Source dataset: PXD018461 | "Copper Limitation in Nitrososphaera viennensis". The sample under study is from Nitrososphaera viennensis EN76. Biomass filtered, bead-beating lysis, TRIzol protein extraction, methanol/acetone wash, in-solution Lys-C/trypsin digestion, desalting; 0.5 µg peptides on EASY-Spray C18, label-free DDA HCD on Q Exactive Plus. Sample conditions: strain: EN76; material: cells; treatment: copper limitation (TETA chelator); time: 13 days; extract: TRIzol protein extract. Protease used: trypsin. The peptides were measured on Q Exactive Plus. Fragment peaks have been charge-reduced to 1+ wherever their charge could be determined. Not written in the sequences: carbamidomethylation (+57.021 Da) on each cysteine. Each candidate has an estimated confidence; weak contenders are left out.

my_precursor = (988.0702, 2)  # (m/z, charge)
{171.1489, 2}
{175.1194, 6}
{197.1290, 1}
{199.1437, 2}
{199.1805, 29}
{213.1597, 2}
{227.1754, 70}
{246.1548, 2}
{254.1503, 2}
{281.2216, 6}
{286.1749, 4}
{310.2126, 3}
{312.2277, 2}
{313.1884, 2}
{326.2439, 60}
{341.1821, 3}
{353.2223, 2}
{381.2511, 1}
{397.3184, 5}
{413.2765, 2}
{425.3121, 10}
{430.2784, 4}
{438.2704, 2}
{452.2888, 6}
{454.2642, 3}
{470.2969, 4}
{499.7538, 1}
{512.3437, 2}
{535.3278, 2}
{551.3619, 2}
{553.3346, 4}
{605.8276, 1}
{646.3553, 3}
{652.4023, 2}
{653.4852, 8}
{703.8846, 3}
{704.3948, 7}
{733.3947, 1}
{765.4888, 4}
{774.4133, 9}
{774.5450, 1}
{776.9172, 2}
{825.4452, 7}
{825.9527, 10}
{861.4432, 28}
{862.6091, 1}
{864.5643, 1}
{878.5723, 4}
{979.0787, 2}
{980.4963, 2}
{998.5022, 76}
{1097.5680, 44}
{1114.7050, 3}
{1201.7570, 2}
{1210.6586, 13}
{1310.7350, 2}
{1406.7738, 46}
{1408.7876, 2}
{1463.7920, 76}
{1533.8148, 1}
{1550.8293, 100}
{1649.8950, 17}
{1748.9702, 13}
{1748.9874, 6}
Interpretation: IIVVSGPVLVHSGASEALAR (confidence 99%)
PTMs: none
Molecular formula: C88H151N25O26
Bond coverage: 14 of 19
Observed mass: 1974.126 Da
Order taken from the database: P7-V8, G13-A14, S15-E16, A17-L18
Explained peaks:
- 175.1194: y1
- 246.1548: y2
- 430.2784: y4
- 646.3553: y6
- 774.4133: y8
- 861.4432: y9
- 998.5022: y10
- 499.7538: y10++
- 1097.5680: y11
- 1210.6586: y12
- 605.8276: y12++
- 1406.7738: y14
- 703.8846: y14++
- 1463.7920: y15
- 1550.8293: y16
- 1649.8950: y17
- 825.4452: y17++
- 1748.9702: y18
- 227.1754: b2
- 326.2439: b3
- 425.3121: b4
- 512.3437: b5
- 765.4888: b8
- 878.5723: b9
- 1114.7050: b11
- 980.4963: y10-H2O
- 1533.8148: y16-NH3
- 551.3619: b6-H2O
- 199.1805: a2
- 397.3184: a4
- 979.0787: prec-H2O++
- 171.1489: internal-VV-CO
- 197.1290: internal-PV
- 199.1437: internal-VV
- 213.1597: internal-IV
- 254.1503: internal-GPV
- 286.1749: internal-VVS
- 310.2126: internal-PVL
- 312.2277: internal-IVV
- 341.1821: internal-VSGP
- 825.9527: y17++ isotope